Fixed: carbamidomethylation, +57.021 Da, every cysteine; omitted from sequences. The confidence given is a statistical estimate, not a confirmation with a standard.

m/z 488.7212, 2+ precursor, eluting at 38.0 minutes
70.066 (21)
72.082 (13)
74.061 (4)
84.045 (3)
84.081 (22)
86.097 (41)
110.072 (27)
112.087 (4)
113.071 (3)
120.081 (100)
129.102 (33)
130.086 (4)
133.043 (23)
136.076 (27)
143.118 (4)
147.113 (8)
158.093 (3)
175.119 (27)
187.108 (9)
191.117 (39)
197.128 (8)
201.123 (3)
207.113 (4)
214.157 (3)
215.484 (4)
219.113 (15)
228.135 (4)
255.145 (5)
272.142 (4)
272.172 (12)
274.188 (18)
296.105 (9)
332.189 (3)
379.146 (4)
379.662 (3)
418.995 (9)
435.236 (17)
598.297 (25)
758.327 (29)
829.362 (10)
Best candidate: FACYYPR (prob. 99%)
Modified residues: only the fixed ones
Chemical formula: C46H61N11O11S
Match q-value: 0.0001
Measured neutral mass: 975.428 Da
Stretches of unproven order: none
Peaks accounted for:
immonium P	70.066
immonium R-NH3	112.087
immonium F	120.081
immonium C(cam)	133.043
immonium Y	136.076
y1-NH3	158.093
y1	175.119
a2	191.117
b2	219.113
y2-NH3	255.145
y2	272.172
b3	379.146
y5^2	379.662
y3	435.236
y4	598.297
y5	758.327
y6	829.362

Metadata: The sample is from Homo sapiens. Conditions of this sample: material: depleted plasma; time: baseline; treatment: none (pre-treatment); clinical group: axial spondyloarthritis, responder. Protein digestion was performed with trypsin. The experiment used Q Exactive HF as its mass spectrometer.